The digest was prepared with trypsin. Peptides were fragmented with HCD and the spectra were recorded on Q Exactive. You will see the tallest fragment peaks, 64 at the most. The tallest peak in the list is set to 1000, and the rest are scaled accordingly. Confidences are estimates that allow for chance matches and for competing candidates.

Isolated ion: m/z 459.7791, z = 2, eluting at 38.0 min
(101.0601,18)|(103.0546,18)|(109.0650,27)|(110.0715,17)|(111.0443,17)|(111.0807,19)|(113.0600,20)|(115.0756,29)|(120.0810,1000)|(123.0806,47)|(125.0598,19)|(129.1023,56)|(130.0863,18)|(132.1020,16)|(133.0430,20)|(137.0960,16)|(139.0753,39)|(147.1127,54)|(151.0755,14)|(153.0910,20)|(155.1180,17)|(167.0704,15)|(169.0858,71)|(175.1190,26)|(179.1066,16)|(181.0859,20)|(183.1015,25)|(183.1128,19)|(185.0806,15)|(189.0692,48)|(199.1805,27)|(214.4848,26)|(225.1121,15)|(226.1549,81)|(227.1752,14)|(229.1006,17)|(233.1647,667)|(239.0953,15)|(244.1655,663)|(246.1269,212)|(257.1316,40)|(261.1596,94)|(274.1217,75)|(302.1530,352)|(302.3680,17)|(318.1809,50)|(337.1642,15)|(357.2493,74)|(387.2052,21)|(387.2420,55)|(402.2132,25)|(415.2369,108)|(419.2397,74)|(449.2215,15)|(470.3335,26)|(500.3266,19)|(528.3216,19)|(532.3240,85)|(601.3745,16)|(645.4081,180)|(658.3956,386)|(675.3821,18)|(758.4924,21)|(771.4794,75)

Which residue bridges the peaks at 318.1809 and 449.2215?
The gap is 131.0406, which matches methionine (M), residue mass 131.0405.

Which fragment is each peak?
{"immonium F": 120.0810, "y1-H2O": 129.1023, "y1-NH3": 130.0863, "y1": 147.1127, "int GM": 189.0692, "int II-CO": 199.1805, "y2-H2O": 226.1549, "int II": 227.1752, "a2": 233.1647, "y2": 244.1655, "b2": 261.1596, "int LGM": 302.1530, "b3": 318.1809, "y3": 357.2493, "int LGMI": 415.2369, "b4": 449.2215, "y4": 470.3335, "y5": 601.3745, "y6": 658.3956, "y7": 771.4794}

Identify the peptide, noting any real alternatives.
FLGMIIPK
Conf.: firm, 99%